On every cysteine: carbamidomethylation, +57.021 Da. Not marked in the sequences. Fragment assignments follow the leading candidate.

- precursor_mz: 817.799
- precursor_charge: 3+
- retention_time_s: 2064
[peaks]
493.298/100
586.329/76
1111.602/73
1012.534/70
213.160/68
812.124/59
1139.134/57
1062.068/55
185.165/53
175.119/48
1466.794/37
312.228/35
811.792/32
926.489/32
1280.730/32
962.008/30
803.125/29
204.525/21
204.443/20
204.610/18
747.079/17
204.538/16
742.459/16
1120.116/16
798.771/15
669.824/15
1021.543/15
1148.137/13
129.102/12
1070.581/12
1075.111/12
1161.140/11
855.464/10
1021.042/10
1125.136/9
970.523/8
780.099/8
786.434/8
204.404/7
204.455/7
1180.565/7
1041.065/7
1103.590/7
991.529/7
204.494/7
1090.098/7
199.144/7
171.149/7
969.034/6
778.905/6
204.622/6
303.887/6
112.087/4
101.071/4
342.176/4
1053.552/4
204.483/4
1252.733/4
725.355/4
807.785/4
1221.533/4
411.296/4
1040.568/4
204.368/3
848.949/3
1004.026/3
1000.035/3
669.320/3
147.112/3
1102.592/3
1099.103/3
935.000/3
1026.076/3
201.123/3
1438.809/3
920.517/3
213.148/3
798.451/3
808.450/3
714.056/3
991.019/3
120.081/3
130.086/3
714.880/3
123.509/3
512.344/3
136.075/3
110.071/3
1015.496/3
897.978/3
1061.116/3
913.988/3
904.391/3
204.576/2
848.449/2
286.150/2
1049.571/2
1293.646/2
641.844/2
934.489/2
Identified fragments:
y1	175.119
y6	742.459
y8²⁺	493.298
y10²⁺	586.329
y12²⁺	714.880
y13²⁺	778.905
y16²⁺	935.000
y17²⁺	970.523
y18²⁺	1021.042
y19²⁺	1070.581
y19³⁺	714.056
y20²⁺	1120.116
y20³⁺	747.079
y21³⁺	780.099
b2	213.160
b3	312.228
b4	411.296
b5	512.344
b12	1280.730
b14	1466.794
b16²⁺	855.464
b18²⁺	969.034
b20²⁺	1075.111
b21²⁺	1139.134
y2-NH3	286.150
y11-H2O²⁺	641.844
y14-NH3²⁺	848.449
y15-NH3²⁺	897.978
y16-NH3²⁺	926.489
y17-NH3²⁺	962.008
y18-NH3²⁺	1012.534
y19-NH3²⁺	1062.068
y20-NH3²⁺	1111.602
y21-NH3²⁺	1161.140
a2	185.165
a12	1252.733
precursor-H2O³⁺	811.792
precursor-NH3³⁺	812.124
internal VV-CO	171.149
internal VV	199.144
internal VT	201.123
imm. Q	101.071
imm. R-NH3	112.087
y14-NH3²⁺ 13C	848.949
y18²⁺ 13C	1021.543
Interpretation: IVVVTAGVRQQEGESRLNLVQR - 99%
PTMs: none | Formula: C104H183N35O33 | Explained intensity: 75% | Bonds covered: 14 of 21 | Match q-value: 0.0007 | Protein match: L-lactate dehydrogenase B chain (LDHB, P07195) | Position in protein: 92-113 | Measured neutral mass: 2450.375 Da | Residues whose order the peaks leave open: G7-R9, Q11-E12, G13-E14, S15-R16, L17-N18, L19-V20

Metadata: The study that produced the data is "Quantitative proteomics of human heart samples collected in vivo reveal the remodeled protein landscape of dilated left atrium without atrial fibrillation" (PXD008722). Source organism: Homo sapiens. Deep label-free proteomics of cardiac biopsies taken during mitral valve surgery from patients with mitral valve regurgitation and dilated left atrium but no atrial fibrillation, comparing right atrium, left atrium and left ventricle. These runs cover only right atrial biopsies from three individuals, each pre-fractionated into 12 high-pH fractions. Sample details: material: right atrium biopsy; clinical group: mitral valve regurgitation; fraction: 5. Digestion was done with trypsin. These are HCD spectra acquired on Q Exactive.